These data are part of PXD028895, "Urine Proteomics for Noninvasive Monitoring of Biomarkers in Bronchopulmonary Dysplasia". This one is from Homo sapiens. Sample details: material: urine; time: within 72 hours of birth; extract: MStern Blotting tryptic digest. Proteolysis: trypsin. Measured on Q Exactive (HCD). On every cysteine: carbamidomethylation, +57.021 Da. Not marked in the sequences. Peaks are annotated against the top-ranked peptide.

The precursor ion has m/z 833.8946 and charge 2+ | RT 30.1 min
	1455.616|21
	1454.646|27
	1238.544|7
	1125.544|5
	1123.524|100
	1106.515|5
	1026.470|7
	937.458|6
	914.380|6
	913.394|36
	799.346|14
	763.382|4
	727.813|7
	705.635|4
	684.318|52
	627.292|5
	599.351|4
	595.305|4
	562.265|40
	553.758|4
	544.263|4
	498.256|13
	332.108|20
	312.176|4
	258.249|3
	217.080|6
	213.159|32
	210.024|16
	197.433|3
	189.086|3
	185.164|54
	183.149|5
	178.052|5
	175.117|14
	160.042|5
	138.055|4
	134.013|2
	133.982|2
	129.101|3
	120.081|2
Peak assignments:
* 1123.524 = y9
* 185.164 = a2
* 684.318 = y5
* 562.265 = y9++
* 913.394 = y7
* 213.159 = b2
* 1454.646 = y12
* 332.108 = SED internal
* 799.346 = y6
* 175.117 = y1
* 498.256 = y3
* 727.813 = y12++
* 1238.544 = y10
* 1026.470 = y8
* 217.080 = SE internal
* 1106.515 = y9-NH3
* 627.292 = y4
* 553.758 = y9-NH3++
* 312.176 = y2
* 544.263 = b5
* 189.086 = SE-CO internal
Peptide call: LVSEDPINDGEWHR, probability 99%
Mods: none
Elemental formula: C72H107N21O25
Mass error: -0.0 ppm
Backbone bonds with an ion: 11 of 13
Organism: Homo sapiens
Measured neutral mass: 1665.775 Da